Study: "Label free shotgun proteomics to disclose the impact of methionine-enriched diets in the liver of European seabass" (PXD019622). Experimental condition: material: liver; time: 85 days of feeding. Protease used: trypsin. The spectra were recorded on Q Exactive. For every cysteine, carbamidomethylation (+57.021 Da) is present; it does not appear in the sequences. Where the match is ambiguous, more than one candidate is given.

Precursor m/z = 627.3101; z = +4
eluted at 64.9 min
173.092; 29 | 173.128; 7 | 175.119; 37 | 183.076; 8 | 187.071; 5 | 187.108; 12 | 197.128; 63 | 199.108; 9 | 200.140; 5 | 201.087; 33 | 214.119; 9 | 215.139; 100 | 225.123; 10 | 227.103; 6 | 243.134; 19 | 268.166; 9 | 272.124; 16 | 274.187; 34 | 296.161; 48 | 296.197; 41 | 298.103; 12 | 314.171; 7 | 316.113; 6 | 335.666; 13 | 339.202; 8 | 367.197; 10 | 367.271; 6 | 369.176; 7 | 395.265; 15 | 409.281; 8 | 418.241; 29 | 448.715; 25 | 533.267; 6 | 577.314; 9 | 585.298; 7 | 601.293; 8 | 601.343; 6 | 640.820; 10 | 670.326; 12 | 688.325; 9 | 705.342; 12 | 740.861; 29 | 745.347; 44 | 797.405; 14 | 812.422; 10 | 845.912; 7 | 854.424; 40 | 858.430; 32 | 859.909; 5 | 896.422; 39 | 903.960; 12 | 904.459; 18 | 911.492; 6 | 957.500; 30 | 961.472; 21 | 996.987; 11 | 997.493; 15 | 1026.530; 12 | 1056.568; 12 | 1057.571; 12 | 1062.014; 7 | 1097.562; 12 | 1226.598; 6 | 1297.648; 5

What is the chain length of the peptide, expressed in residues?
Residue count: 22.

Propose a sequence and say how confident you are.
EIAAEADVNLAELRDPEHDKDR
P(correct): 0.99

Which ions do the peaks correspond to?
173.092 is int. AE-CO | 175.119 is y1 | 183.076 is int. AE-H2O | 187.071 is int. AD | 199.108 is int. PE-CO | 201.087 is int. AE | 214.119 is int. VN | 215.139 is a2 | 225.123 is b2-H2O | 227.103 is int. PE | 243.134 is b2 | 272.124 is int. AAE | 296.161 is b3-H2O | 298.103 is int. EAD-H2O | 314.171 is b3 | 316.113 is int. EAD | 335.666 is y5²⁺ | 367.197 is b4-H2O | 418.241 is y3 | 448.715 is y7²⁺ | 533.267 is y4 | 640.820 is y10²⁺ | 670.326 is y5 | 705.342 is y11²⁺ | 740.861 is y12²⁺ | 797.405 is y13²⁺ | 845.912 is b16-NH3²⁺ | 854.424 is b16²⁺ | 896.422 is y7 | 903.960 is y15²⁺ | 904.459 is y15²⁺ isotope | 961.472 is y16²⁺ | 996.987 is y17²⁺ | 997.493 is y17²⁺ isotope | 1226.598 is b12